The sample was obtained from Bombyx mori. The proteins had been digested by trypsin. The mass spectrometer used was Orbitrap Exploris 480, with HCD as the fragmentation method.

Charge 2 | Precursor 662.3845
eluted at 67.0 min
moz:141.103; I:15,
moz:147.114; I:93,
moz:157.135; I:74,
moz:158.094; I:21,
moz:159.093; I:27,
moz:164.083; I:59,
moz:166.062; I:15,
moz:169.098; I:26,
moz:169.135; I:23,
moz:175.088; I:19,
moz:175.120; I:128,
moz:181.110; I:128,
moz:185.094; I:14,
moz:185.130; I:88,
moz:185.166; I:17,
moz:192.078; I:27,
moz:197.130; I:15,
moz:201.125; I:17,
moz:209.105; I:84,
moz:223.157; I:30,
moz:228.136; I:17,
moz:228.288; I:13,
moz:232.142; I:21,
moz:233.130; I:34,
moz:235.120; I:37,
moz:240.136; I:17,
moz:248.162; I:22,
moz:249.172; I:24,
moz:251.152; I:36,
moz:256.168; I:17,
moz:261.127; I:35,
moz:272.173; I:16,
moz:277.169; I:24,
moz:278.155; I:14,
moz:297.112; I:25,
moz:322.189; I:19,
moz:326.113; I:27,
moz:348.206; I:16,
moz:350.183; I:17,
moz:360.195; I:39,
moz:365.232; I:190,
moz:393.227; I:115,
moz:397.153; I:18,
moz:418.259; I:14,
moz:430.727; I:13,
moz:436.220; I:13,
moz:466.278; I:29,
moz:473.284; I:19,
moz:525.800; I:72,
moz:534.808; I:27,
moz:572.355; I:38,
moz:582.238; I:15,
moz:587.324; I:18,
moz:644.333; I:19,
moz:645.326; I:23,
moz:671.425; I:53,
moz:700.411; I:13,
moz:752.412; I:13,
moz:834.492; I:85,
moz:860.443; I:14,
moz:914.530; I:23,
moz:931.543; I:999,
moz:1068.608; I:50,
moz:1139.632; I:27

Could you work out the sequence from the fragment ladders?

Since the precursor at m/z 662.3845 has charge 2+, its neutral mass is 1322.754 Da.

Series: y; read from: C-terminus; start: water plus a proton (19.018):
y1 175.120: +156.102 = R
y2 232.142: +57.022 = G
y4 473.284: +241.142 = possibly L/I + Q (order not shown)
y5 572.355: +99.071 = V
y6 671.425: +99.070 = V
y7 834.492: +163.067 = Y
y8 931.543: +97.051 = P
y9 1068.608: +137.065 = H
y10 1139.632: +71.024 = A
Taking the last y ion from MH+ leaves 184.13 = possibly A + L/I (order not shown)

The b series goes from the N-terminus, and its starting value is a proton (1.007):
b2 185.130: +184.123 = possibly A + L/I (order not shown)
b3 256.168: +71.038 = A
b4 393.227: +137.059 = H
b? 752.412: +359.185 = residues not identified by this step

Partial sequence: (184.123 Da)AHPYVV(241.142 Da)GR.

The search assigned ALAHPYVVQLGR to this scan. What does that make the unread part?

184.123 Da is AL, whose residues add up to 184.121.
241.142 Da is QL, whose residues add up to 241.143.
Its calculated mass is 1322.746 Da, and the precursor gives 1322.754.

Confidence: 99%
Annotated peaks: a2 157.14, y1-17 158.09, y1 175.12, internal-AH-28 181.11, b2 185.13, internal-AH 209.11, internal-VQ 228.14, y2 232.14, internal-PY-28 233.13, internal-HP 235.12, b3 256.17, internal-PY 261.13, internal-LAH 322.19, internal-PYV 360.20, a4 365.23, b4 393.23, y8^2 466.28, y4 473.28, y9^2 534.81, y5 572.36, internal-PYVVQ 587.32, y6 671.43, internal-PYVVQL 700.41, b7 752.41, y7 834.49, y8 931.54, y9 1068.61, y10 1139.63